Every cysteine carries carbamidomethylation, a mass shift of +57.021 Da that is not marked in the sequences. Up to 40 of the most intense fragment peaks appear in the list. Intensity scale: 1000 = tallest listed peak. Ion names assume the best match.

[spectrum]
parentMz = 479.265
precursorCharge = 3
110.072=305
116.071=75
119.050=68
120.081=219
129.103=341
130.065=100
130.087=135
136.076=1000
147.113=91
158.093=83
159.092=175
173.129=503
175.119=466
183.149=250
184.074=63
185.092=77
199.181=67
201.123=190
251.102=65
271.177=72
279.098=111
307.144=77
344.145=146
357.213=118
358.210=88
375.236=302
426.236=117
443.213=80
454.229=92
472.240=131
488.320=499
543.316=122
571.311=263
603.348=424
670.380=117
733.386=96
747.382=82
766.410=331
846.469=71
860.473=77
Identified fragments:
| m/z | ion |
|---|---|
| 175.119 | y1 |
| 375.236 | y3 |
| 488.320 | y4 |
| 603.348 | y5 |
| 766.410 | y6 |
| 357.213 | b3 |
| 472.240 | b4 |
| 571.311 | b5 |
| 670.380 | b6 |
| 158.093 | y1-NH3 |
| 271.177 | y2-NH3 |
| 358.210 | y3-NH3 |
| 454.229 | b4-H2O |
| 543.316 | a5 |
| 173.129 | int(LS-CO) |
| 201.123 | int(LS) |
| 251.102 | int(YD-CO) |
| 279.098 | int(YD) |
| 344.145 | int(VED) |
| 443.213 | int(VEDV) |
| 136.076 | imm(Y) |
Matches:
#1 KVEDVVYDLSLR, 0.99
Mods: none | Elemental formula: C64H106N16O21 | Calculated monoisotopic mass: 1434.7718 Da | Intensity explained: 68% | Cleavages seen: 8 of 11 | Observed mass: 1434.773 Da | Stretches of unproven order: K1-E3, S10-L11

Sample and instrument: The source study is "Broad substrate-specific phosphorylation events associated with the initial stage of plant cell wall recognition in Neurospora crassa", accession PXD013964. Biological source: Neurospora crassa. Sample details: strain: FGSC 2489; genotype: wild type; medium: Vogel's salts, pre-grown on 2% sucrose; treatment: D-galacturonic acid + L-rhamnose; dose: 1 mM each; time: 2 minute. Enzymatic digestion was performed using trypsin. Acquisition was done on Q Exactive.